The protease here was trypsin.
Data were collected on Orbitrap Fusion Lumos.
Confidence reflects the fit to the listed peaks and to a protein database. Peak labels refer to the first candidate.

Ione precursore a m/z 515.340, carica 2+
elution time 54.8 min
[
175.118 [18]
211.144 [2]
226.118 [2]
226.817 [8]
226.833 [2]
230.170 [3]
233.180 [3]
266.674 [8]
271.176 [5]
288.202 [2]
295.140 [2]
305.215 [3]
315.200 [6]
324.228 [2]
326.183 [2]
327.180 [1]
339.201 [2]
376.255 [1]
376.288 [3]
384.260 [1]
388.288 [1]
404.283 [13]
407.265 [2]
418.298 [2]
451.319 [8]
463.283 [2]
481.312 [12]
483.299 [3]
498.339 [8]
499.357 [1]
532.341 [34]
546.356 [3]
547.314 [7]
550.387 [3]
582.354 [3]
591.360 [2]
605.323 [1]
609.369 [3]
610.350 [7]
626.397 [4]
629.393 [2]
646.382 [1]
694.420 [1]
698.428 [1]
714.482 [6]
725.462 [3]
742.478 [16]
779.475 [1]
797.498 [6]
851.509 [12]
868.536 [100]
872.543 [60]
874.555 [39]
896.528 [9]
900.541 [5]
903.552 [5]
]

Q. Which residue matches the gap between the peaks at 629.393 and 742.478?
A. The gap equals 113.085 and corresponds to leucine or isoleucine (L/I), which has a residue mass of 113.084.

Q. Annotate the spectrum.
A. 175.118 [y1 +R] | 288.202 [y2 +L] | 498.339 [y4 +PL] | 626.397 [y6 +AG] | 404.283 [b1 +[TMTpro]-V] | 532.341 [b3 +AG] | 629.393 [b4 +P] | 742.478 [b5 +L] | 271.176 [y2-17] | 384.260 [y3-17] | 481.312 [y4-17] | 609.369 [y6-17] | 376.288 [a1] | 714.482 [a5] | 226.118 [internal AGP] | 324.228 [internal PLL] | 339.201 [internal AGPL] | 305.215 [intact tag]

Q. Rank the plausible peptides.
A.
1. [TMTpro]-VAGPLLR (confidence 95%)

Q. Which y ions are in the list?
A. y1, y2, y4 and y6.

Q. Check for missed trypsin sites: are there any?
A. Count: 0.

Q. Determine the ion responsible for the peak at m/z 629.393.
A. m/z 629.393 represents b4, namely the first 4 residues (VAGP), charge 1+.

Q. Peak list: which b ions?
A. b1, b3, b4 and b5.